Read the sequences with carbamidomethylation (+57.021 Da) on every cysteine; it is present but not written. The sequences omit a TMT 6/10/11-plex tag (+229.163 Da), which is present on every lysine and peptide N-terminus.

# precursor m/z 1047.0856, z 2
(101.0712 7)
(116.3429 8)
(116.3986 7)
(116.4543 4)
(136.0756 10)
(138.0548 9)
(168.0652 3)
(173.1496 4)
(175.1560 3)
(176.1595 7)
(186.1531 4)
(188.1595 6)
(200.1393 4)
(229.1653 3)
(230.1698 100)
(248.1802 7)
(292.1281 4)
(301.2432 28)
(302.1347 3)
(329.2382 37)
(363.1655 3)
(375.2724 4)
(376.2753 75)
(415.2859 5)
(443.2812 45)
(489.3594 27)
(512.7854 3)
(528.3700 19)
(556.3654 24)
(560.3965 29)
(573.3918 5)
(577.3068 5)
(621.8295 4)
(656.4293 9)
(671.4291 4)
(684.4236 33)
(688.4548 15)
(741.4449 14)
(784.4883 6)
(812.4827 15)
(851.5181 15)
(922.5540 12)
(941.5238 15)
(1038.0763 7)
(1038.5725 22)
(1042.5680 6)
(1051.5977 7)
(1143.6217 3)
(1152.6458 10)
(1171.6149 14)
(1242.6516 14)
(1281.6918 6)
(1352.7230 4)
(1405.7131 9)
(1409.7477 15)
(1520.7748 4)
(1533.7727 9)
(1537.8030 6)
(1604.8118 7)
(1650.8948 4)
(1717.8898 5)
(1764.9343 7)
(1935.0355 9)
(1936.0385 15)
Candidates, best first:
#1 VNLQGAETEAYQAIK	99%
Formula: C87[13C]8H155N21[15N]2O29
Monoisotopic mass: 2092.1570 Da
Precursor error: -0.2 ppm
Intensity explained: 86%
Cleavages seen: 14 of 14
Protein match: Malate dehydrogenase (MDH1, A0A669EX37)
Protein positions: 200-214
Protein's organism: Oreochromis niloticus
Residues whose order the peaks leave open: none
Peaks accounted for:
* 101.0712 = Imm-Q
* 136.0756 = Imm-Y
* 230.1698 = tag ion
* 292.1281 = int YQ
* 301.2432 = a1
* 302.1347 = int AET
* 329.2382 = b1
* 363.1655 = int AYQ
* 376.2753 = y1
* 415.2859 = a2
* 443.2812 = b2
* 489.3594 = y2
* 528.3700 = a3
* 556.3654 = b3
* 560.3965 = y3
* 656.4293 = a4
* 671.4291 = y4-NH3
* 684.4236 = b4
* 688.4548 = y4
* 741.4449 = b5
* 784.4883 = a6
* 812.4827 = b6
* 851.5181 = y5
* 922.5540 = y6
* 941.5238 = b7
* 1038.0763 = prec-H2O(2+)
* 1038.5725 = prec-NH3(2+)
* 1042.5680 = b8
* 1051.5977 = y7
* 1143.6217 = a9
* 1152.6458 = y8
* 1171.6149 = b9
* 1242.6516 = b10
* 1281.6918 = y9
* 1352.7230 = y10
* 1405.7131 = b11
* 1409.7477 = y11
* 1520.7748 = y12-NH3
* 1533.7727 = b12
* 1537.8030 = y12
* 1604.8118 = b13
* 1650.8948 = y13
* 1717.8898 = b14
* 1764.9343 = y14

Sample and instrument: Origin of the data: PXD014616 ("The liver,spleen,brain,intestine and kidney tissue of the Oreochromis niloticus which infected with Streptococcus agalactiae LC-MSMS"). Taxon: Oreochromis niloticus niloticus. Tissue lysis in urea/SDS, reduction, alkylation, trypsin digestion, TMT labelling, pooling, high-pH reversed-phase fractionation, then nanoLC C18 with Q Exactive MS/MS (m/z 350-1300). Sample conditions: fraction: 10. Protease used: trypsin. Data were collected with HCD fragmentation on Q Exactive.